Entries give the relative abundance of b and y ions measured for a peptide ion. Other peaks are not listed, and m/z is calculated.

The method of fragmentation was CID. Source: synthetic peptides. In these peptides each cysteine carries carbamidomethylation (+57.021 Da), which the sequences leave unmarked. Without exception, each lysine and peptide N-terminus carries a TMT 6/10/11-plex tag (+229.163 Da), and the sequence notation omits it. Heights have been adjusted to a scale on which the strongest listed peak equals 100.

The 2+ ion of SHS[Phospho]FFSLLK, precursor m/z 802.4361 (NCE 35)
317.202	13	b1
376.276	60	y1
418.776	1	y5++
454.261	22	b2
458.202	8	b5++
489.360	27	y2
558.260	3	b7++
575.809	2	y7++
602.444	18	y3
614.802	100	b8++
621.260	5	b3
644.339	5	y8++
689.476	42	y4
768.328	4	b4
836.544	29	y5
915.396	16	b5
983.613	72	y6
1002.428	1	b6
1115.512	4	b7
1150.611	10	y7
1228.596	22	b8
1287.670	3	y8

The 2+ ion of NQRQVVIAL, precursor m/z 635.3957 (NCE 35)
203.139	3	y2
316.223	2	y3
344.213	3	b1
378.719	8	b4++
415.292	7	y4
428.254	42	b5++
463.793	38	y8++
472.272	2	b2
477.788	88	b6++
534.330	100	b7++
569.848	91	b8++
628.373	3	b3
756.431	1	b4
798.520	2	y7
855.500	8	b5
926.578	7	y8
954.568	22	b6
1067.652	9	b7
1138.689	2	b8

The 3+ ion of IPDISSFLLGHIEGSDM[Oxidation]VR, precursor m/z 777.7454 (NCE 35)
343.254	38	b1
421.223	12	y3
530.248	21	y9++
536.250	3	y4
555.334	100	b3
558.759	15	y10++
615.301	12	y11++
623.282	3	y5
668.418	9	b4
671.843	9	y12++
680.303	21	y6
705.403	53	b11++
745.377	35	y13++
755.450	21	b5
761.945	29	b12++
788.893	6	y14++
809.346	44	y7
826.466	32	b13++
832.409	3	y15++
842.482	12	b6
854.977	6	b14++
888.951	18	y16++
898.493	3	b15++
922.430	29	y8
956.007	24	b16++
989.551	18	b7
994.991	18	y18++
1029.524	6	b17++
1059.489	12	y9
1079.059	24	b18++
1102.635	18	b8
1116.510	26	y10
1215.719	15	b9
1229.594	6	y11
1272.740	24	b10

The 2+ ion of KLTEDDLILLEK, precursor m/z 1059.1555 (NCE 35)
376.276	34	y1
505.318	24	y2
580.832	16	b6++
587.428	32	b1
618.402	35	y3
637.374	17	b7++
693.916	21	b8++
700.512	11	b2
731.486	41	y4
750.458	20	b9++
801.560	8	b3
807.000	6	b10++
844.570	16	y5
871.521	10	b11++
930.602	24	b4
957.655	83	y6
1045.629	69	b5
1072.682	55	y7
1160.656	100	b6
1187.708	24	y8
1273.740	29	b7
1316.751	13	y9
1386.824	51	b8
1417.799	20	y10
1499.909	40	b9
1530.883	31	y11
1612.993	26	b10
1742.035	37	b11

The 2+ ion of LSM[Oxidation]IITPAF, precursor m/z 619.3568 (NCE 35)
237.123	1	y2
334.176	57	y3
435.224	21	y4
548.308	2	y5
690.406	3	b4
803.490	27	b5
904.538	100	b6
1072.627	1	b8

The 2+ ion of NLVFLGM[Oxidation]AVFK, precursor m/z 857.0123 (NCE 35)
344.213	20	b1
376.276	26	y1
457.297	44	b2
505.799	2	y7++
523.344	41	y2
556.366	71	b3
579.333	2	y8++
622.413	15	y3
685.409	2	y10++
693.450	21	y4
703.434	54	b4
816.518	100	b5
840.485	10	y5
873.540	16	b6
897.507	34	y6
1010.591	22	y7
1020.575	10	b7
1091.612	9	b8
1157.659	44	y8
1190.681	20	b9
1256.727	13	y9
1337.749	14	b10
1369.812	9	y10

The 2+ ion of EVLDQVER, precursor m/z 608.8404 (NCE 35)
175.119	4	y1
304.162	1	y2
359.213	13	b1
403.230	1	y3
458.281	12	b2
531.289	75	y4
571.365	11	b3
646.315	5	y5
686.392	100	b4
759.400	8	y6
814.451	19	b5
858.468	13	y7
913.519	13	b6
1042.562	23	b7

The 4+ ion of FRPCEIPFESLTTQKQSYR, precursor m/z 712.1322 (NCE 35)
267.173	4	b2++
315.700	2	b3++
338.182	2	y2
377.239	4	b1
395.715	2	b4++
425.214	4	y3
451.928	2	y9+++
455.769	4	y5++
460.237	33	b5++
480.938	1	y10+++
516.779	29	b6++
519.798	3	y6++
533.340	4	b2
553.273	4	y4
565.305	10	b7++
570.322	6	y7++
572.975	2	y12+++
605.326	10	y13+++
620.846	18	y8++
630.393	4	b3
638.839	17	b8++
677.388	12	y9++
686.035	6	y15+++
703.360	34	b9++
720.904	26	y10++
739.379	5	y16+++
746.876	11	b10++
765.085	17	b15+++
771.730	6	y17+++
785.425	29	y11++
803.418	8	b11++
807.772	16	b16+++
823.763	5	y18+++
836.782	10	b17+++
853.942	10	b12++
858.960	12	y12++
891.137	25	b18+++
904.466	6	b13++
907.486	100	y13++
910.531	3	y5
919.466	6	b5
964.028	25	y14++
968.495	2	b14++
1028.549	3	y15++
1032.550	12	b6
1038.589	1	y6
1108.565	1	y16++
1139.637	4	y7
1147.124	1	b15++
1157.091	5	y17++
1240.685	2	y8
1405.714	2	b9

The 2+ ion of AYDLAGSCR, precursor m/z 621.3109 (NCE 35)
301.207	9	b1
335.150	1	y2
422.182	1	y3
464.271	6	b2
479.203	5	y4
550.240	6	y5
579.298	100	b3
663.324	97	y6
692.382	15	b4
763.419	19	b5
778.351	9	y7
820.440	11	b6
907.472	10	b7
941.415	16	y8
1067.503	6	b8

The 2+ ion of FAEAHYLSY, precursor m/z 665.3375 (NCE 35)
269.113	4	y2
382.197	2	y3
393.211	67	b5++
448.276	1	b2
474.742	100	b6++
531.284	73	b7++
545.261	5	y4
574.801	52	b8++
577.318	18	b3
648.355	22	b4
682.320	3	y5
753.357	6	y6
785.414	28	b5
948.478	12	b6
1061.562	1	b7

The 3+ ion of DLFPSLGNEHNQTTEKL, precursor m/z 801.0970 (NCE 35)
345.197	52	b1
458.281	21	b2
474.782	2	y6++
489.360	27	y2
531.803	6	y7++
600.333	37	y8++
605.350	58	b3
618.402	23	y3
664.854	6	y9++
670.346	92	b10++
702.402	10	b4
719.450	60	y4
721.875	25	y10++
727.367	90	b11++
750.386	23	y11++
789.434	100	b5
791.397	56	b12++
820.498	63	y5
841.920	23	b13++
850.444	6	y13++
892.444	6	b14++
898.971	40	y14++
902.518	19	b6
948.556	48	y6
956.966	19	b15++
959.540	13	b7
972.505	10	y15++
1029.047	17	y16++
1062.599	50	y7
1073.583	21	b8
1135.594	4	b16++
1199.658	13	y8
1202.625	42	b9
1339.684	6	b10
1442.744	6	y10
1499.765	2	y11